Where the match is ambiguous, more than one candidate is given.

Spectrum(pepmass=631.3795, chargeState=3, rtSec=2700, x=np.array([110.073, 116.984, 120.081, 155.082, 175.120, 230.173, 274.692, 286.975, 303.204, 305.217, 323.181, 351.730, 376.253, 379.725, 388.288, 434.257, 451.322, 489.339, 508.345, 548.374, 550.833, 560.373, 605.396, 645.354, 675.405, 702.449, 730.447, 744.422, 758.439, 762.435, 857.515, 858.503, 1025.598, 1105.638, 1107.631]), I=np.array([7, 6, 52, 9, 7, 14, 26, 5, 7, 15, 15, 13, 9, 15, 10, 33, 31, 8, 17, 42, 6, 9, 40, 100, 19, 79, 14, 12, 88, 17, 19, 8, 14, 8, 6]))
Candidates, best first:
* (tmtpro)-EPNLVVSFPGPK(tmtpro) (confidence 99%)
PTMs: a TMTpro tag on the N-terminus and a TMTpro tag on K12; Formula: C76[13C]14H144N16[15N]4O23; Bond coverage: 8 of 11; From protein: Autophagy-related protein 2 homolog B (Atg2b, Q80XK6); Organism: Mus musculus; Neutral mass: 1891.117 Da
Marked peaks: 451.322 (y1), 548.374 (y2), 274.692 (y2²⁺), 605.396 (y3), 303.204 (y3²⁺), 702.449 (y4), 351.730 (y4²⁺), 434.257 (b1), 645.354 (b3), 758.439 (b4), 857.515 (b5), 1025.598 (b7-H2O), 730.447 (a4), 155.082 (int. PG), 120.081 (imm. F), 305.217 (whole tag)

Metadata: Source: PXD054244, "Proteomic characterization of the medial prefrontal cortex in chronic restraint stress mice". Sample: Mus musculus. Recorded for this sample: material: medial prefrontal cortex. Digestion protease: trypsin. Tandem mass spectra were obtained on Orbitrap Fusion Lumos.